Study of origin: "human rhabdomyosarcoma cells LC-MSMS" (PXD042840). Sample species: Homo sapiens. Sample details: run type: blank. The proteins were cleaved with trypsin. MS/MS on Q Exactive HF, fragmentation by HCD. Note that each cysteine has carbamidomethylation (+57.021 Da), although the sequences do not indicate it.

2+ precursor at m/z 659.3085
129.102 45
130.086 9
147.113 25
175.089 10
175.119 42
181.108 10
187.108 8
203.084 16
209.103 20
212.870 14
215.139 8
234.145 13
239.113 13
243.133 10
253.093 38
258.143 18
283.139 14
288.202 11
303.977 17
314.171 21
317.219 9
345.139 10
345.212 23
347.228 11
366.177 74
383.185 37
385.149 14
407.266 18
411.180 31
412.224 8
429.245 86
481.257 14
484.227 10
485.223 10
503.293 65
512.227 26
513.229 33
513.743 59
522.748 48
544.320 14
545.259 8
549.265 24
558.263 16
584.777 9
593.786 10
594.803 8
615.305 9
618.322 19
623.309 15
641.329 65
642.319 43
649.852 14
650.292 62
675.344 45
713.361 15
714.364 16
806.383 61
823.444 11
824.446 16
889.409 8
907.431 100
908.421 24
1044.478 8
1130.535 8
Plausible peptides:
1. MAAHTMGN[Deamidated]ATVGR, 98%
Mods: deamidation on N8; Chemical formula: C52H88N18O18S2; Theoretical neutral mass: 1316.5965 Da; Error: +4.5 ppm; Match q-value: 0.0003; Observed mass: 1316.602 Da
Peak identities:
129.102 45 ?
130.086 9 ?
147.113 25 ?
175.089 10 a2
175.119 42 y1
181.108 10 AH-CO internal
187.108 8 ?
203.084 16 b2
209.103 20 AH internal
212.870 14 ?
215.139 8 ?
234.145 13 ?
239.113 13 HT internal
243.133 10 ?
253.093 38 ?
258.143 18 TVG internal
283.139 14 ?
288.202 11 ?
303.977 17 ?
314.171 21 ?
317.219 9 ?
345.139 10 GN[Deamidated]AT internal
345.212 23 ?
347.228 11 ?
366.177 74 ?
383.185 37 a4
385.149 14 ?
407.266 18 ?
411.180 31 b4
412.224 8 ?
429.245 86 ?
481.257 14 ?
484.227 10 ?
485.223 10 ?
503.293 65 y5
512.227 26 b5
513.229 33 ?
513.743 59 y10-H2O++
522.748 48 y10++
544.320 14 ?
545.259 8 ?
549.265 24 y11-H2O++
558.263 16 y11++
584.777 9 y12-H2O++
593.786 10 y12++
594.803 8 ?
615.305 9 ?
618.322 19 y6
623.309 15 ?
641.329 65 ?
642.319 43 ?
649.852 14 ?
650.292 62 prec-H2O++
675.344 45 y7
713.361 15 ?
714.364 16 ?
806.383 61 y8
823.444 11 ?
824.446 16 ?
889.409 8 y9-H2O
907.431 100 y9
908.421 24 ?
1044.478 8 y10
1130.535 8 ?